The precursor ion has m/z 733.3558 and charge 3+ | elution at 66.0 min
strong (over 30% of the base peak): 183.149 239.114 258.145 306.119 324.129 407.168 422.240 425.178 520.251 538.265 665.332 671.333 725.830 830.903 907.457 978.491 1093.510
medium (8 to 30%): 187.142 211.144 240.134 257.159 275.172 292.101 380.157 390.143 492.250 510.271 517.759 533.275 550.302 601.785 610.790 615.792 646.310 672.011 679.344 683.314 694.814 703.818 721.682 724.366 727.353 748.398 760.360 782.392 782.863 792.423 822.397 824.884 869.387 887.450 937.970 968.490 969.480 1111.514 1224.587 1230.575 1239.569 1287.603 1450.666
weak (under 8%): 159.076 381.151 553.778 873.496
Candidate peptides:
1. GEHTLPIYGHDADIEQFQK (prob. 0.99)
Calculated monoisotopic mass: 2197.0440 Da; Mass error: +0.7 ppm; Bonds covered: 15 of 18; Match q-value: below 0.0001; Source protein: Probable metallo-hydrolase YhfI (yhfI, O07607); Position in protein: 84-102; Protein's organism: Bacillus subtilis; Precursor neutral mass: 2197.046 Da; Residues whose order the peaks leave open: G1-E2, P6-I7, Q18-K19
Ion assignments:
a2 159.08
internal LP-CO 183.15
internal LP 211.14
internal HT 239.11
y2-H2O 257.16
y2-NH3 258.15
y2 275.17
b3-H2O 306.12
b3 324.13
internal GHDA 381.15
b4-H2O 407.17
y3 422.24
b4 425.18
a5 510.27
b5-H2O 520.25
y4-NH3 533.28
b5 538.27
y4 550.30
b11-H2O++ 601.79
b11++ 610.79
y10++ 615.79
b12++ 646.31
y17+++ 671.33
y5 679.34
internal PIYGHD 683.31
b13-H2O++ 694.81
b13++ 703.82
y12++ 725.83
p-H2O+++ 727.35
b7 748.40
b14++ 760.36
y6 792.42
y14-NH3++ 822.40
b15++ 824.88
y14++ 830.90
y15++ 887.45
y7 907.46
y16++ 937.97
b9 968.49
y8 978.49
y9 1093.51
y10 1230.58
y11 1287.60
y12 1450.67

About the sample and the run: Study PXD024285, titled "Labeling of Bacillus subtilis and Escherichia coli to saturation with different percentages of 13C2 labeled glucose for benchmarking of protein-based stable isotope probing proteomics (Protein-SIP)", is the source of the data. Species listed for the study: Escherichia coli and Bacillus subtilis subsp. subtilis 6051-HGW. Experimental condition: strain: ATCC 6051; material: cells; medium: Bacillus minimal medium with glucose; treatment: glucose-2-13C labeling; dose: 0% 13C2 glucose (natural abundance). The protein sample was treated with trypsin for digestion. Fragmentation: HCD; instrument: Q Exactive Plus.